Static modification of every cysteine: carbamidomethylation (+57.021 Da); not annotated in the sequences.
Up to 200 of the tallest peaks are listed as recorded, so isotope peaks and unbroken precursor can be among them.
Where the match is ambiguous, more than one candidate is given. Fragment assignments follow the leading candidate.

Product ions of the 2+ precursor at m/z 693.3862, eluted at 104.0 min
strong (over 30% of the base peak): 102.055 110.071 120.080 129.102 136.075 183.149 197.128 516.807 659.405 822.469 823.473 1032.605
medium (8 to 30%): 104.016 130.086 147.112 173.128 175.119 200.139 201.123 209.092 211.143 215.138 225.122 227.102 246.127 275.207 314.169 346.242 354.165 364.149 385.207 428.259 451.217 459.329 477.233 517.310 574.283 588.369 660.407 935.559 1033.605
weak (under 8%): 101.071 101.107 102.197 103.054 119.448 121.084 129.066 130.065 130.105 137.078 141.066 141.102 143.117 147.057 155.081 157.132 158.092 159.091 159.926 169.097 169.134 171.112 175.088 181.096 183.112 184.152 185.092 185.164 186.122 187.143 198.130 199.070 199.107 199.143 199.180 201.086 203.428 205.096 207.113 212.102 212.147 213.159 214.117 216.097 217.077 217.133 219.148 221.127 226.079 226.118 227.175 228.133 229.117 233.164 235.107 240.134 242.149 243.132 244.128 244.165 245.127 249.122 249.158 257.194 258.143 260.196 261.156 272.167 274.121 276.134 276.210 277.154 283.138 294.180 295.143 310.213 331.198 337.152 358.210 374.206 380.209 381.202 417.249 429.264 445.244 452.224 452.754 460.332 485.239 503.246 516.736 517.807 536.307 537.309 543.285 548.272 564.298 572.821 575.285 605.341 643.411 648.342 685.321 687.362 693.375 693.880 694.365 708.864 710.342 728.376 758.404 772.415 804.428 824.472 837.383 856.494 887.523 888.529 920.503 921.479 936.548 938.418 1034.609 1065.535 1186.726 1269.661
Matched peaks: [(147.112, "y1"), (275.207, "y2"), (346.242, "y3"), (459.329, "y4"), (588.369, "y5"), (659.405, "y6"), (822.469, "y7"), (935.559, "y8"), (1032.605, "y9"), (516.807, "y9^2"), (225.122, "b2"), (354.165, "b3"), (451.217, "b4"), (564.298, "b5"), (129.102, "y1-18"), (130.086, "y1-17"), (257.194, "y2-18"), (572.821, "y10-17^2"), (207.113, "b2-18"), (710.342, "b6-17"), (197.128, "a2"), (536.307, "a5"), (314.169, "internal-AEL"), (364.149, "internal-YAE"), (374.206, "internal-PIY"), (385.207, "internal-AELA"), (445.244, "internal-PIYA"), (477.233, "internal-IYAE"), (503.246, "internal-EPIY"), (574.283, "internal-PIYAE"), (101.071, "imm. Q"), (101.107, "imm. K"), (102.055, "imm. E"), (136.075, "imm. Y"), (130.105, "y1-18 isotope"), (137.078, "imm. Y isotope"), (198.130, "a2 isotope"), (276.210, "y2 isotope"), (452.224, "b4 isotope"), (460.332, "y4 isotope"), (517.310, "y9^2 isotope"), (517.807, "y9^2 2nd isotope"), (537.309, "a5 isotope"), (575.285, "internal-PIYAE isotope"), (660.407, "y6 isotope"), (823.473, "y7 isotope"), (824.472, "y7 2nd isotope"), (1033.605, "y9 isotope"), (1034.609, "y9 2nd isotope")]
Match: [-17.0265]-QIEPIYAELAKK
Match confidence: 0.99
Modified residues: cyclisation to pyroglutamate on the N-terminus
Formula: C65H104N14O19
Protein match: Protein disulfide-isomerase (MEDL_18638, A0A8S3RB33)
Species: Mytilus edulis
Neutral mass: 1384.758 Da

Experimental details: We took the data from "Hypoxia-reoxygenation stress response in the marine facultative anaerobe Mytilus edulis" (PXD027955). In terms of species, the sample is from Mytilus edulis. Peptides were generated by digestion with trypsin. Mass spectrometer: Q Exactive.